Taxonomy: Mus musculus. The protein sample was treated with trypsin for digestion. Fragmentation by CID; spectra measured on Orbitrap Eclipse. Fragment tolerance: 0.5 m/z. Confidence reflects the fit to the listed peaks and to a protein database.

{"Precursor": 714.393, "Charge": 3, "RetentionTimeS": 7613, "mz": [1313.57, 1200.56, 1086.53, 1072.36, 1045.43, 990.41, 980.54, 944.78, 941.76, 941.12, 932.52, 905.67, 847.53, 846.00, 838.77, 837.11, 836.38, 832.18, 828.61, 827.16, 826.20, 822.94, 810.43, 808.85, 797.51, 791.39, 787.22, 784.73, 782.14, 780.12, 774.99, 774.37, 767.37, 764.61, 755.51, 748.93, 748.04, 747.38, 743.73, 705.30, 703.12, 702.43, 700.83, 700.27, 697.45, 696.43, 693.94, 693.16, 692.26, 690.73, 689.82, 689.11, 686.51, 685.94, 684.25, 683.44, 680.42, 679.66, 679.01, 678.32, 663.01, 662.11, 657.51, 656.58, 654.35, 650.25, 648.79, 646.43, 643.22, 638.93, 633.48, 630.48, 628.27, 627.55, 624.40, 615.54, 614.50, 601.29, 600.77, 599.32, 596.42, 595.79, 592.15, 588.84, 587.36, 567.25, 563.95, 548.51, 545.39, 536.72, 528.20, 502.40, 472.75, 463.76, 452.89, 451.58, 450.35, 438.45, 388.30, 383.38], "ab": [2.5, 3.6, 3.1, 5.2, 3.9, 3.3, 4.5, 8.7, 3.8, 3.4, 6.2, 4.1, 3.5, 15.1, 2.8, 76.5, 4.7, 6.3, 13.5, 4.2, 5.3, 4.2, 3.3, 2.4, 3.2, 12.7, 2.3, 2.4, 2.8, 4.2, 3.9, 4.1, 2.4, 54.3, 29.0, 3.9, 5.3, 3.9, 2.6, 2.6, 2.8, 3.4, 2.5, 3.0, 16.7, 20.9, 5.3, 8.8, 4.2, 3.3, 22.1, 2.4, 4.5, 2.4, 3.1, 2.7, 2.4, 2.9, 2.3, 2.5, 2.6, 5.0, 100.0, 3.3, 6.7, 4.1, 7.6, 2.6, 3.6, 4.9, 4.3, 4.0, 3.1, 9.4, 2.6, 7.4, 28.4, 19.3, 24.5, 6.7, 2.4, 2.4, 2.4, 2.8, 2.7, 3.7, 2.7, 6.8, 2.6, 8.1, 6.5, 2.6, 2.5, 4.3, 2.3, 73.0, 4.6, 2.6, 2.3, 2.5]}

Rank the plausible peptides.
[TMTpro]-MMETFQQLITYK[TMTpro] (high, 99%)

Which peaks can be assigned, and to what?
451.58  y1
614.50  y2
828.61  y4
941.76  y5
696.43  b3
797.51  b4
536.72  b6²⁺
600.77  b7²⁺
657.51  b8²⁺
764.61  b10²⁺
846.00  b11²⁺
755.51  b10-H2O²⁺
837.11  b11-H2O²⁺
615.54  y2 iso1